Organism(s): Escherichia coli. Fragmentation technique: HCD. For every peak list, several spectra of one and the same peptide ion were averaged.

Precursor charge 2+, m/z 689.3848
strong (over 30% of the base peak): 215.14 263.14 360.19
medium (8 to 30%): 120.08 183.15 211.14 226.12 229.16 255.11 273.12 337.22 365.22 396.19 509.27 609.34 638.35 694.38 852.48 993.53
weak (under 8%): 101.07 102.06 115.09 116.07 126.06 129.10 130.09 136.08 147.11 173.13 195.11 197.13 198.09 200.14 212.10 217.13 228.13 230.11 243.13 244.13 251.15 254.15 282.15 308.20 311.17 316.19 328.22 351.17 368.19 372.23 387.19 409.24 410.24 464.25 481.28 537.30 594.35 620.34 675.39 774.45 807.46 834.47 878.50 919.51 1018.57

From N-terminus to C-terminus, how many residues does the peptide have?
13 amino acid residues.

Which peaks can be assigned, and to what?
- y1, 147.11
- y6, 694.38
- y7, 807.46
- y8, 878.50
- y9, 993.53
- b2, 215.14
- y1-H2O, 129.10
- y1-NH3, 130.09
- b2-H2O, 197.13
- b3-H2O, 254.15
- F immonium, 120.08

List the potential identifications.
A[+42.0470]TGLDALFDATIK [99%]